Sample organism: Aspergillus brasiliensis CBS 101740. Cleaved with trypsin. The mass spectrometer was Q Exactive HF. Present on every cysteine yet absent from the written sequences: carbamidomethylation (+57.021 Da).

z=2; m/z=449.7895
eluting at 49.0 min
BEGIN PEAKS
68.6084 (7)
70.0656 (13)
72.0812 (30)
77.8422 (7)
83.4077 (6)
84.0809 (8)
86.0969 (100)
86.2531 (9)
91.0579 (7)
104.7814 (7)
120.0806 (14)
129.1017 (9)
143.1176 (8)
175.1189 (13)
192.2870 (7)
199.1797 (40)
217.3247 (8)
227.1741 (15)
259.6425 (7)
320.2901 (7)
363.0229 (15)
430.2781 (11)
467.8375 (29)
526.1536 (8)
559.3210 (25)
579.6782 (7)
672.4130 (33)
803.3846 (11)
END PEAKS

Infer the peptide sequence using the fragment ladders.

Precursor m/z = 449.7895, charge = 2+, neutral mass = 897.564 Da.

Here is the y series, read from the C-terminus and starting from water plus a proton (19.018):
y1 175.1189: +156.1011 = R
y ion 430.2781: +255.1592 = possibly R + V
y ion 559.3210: +129.0429 = E
y ion 672.4130: +113.0920 = L/I
Taking the last y ion from MH+ leaves 226.16 = maybe L/I + L/I

From these steps alone: [226.16]LE[255.1592]R. Each L may be isoleucine.

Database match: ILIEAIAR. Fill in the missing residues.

226.16 = IL (calculated 226.168)
255.1592 = AIA (calculated 255.158)
The whole peptide comes to 897.565 Da, against 897.564 measured.

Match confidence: almost certain
Identified fragments:
175.1189 → y1
430.2781 → y4
559.3210 → y5
672.4130 → y6
227.1741 → b2
199.1797 → a2
86.0969 → imm L/I